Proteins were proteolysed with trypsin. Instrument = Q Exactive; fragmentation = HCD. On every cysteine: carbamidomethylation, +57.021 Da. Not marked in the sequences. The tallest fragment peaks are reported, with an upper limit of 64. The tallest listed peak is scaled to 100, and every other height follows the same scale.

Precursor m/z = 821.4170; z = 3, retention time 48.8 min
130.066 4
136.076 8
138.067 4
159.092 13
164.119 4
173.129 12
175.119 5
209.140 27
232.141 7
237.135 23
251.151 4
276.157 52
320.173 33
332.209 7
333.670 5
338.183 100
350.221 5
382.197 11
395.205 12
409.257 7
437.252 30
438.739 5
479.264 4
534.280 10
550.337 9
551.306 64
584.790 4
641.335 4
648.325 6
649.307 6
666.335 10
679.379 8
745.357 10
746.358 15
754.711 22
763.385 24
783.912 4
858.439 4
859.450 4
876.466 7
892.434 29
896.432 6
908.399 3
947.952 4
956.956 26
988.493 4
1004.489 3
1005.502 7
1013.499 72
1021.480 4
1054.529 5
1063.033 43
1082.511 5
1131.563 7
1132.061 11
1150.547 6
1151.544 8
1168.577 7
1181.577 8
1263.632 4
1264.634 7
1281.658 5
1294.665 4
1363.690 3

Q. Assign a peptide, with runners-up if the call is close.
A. SLHVLEGCWVLYELPN[+0.9840]YRGR
Assignment confidence: very high

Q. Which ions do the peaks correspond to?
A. imm Y at 136.076, imm W at 159.092, a2 at 173.129, y1 at 175.119, HV-CO internal at 209.140, y2 at 232.141, HV internal at 237.135, LH internal at 251.151, y4 2+ at 276.157, b3-H2O at 320.173, y5 2+ at 333.670, b3 at 338.183, LHV internal at 350.221, y6 2+ at 382.197, a4 at 409.257, b4 at 437.252, y7 2+ at 438.739, HVLE internal at 479.264, y4-NH3 at 534.280, b5 at 550.337, y4 at 551.306, y9 2+ at 584.790, y10 2+ at 641.335, y5-NH3 at 649.307, y5 at 666.335, b6 at 679.379, y6-NH3 at 746.358, y18 3+ at 754.711, y6 at 763.385, y12 2+ at 783.912, y7-NH3 at 859.450, y7 at 876.466, y14 2+ at 892.434, b8 at 896.432, b16-NH3 2+ at 947.952, y15 2+ at 956.956, y8-NH3 at 988.493, y16-H2O 2+ at 1004.489, y16 2+ at 1013.499, y17-NH3 2+ at 1054.529, y17 2+ at 1063.033, b9 at 1082.511, y18 2+ at 1131.563, y18 2+ isotope at 1132.061, y9-NH3 at 1151.544, y9 at 1168.577, b10 at 1181.577, y10-NH3 at 1264.634, y10 at 1281.658, b11 at 1294.665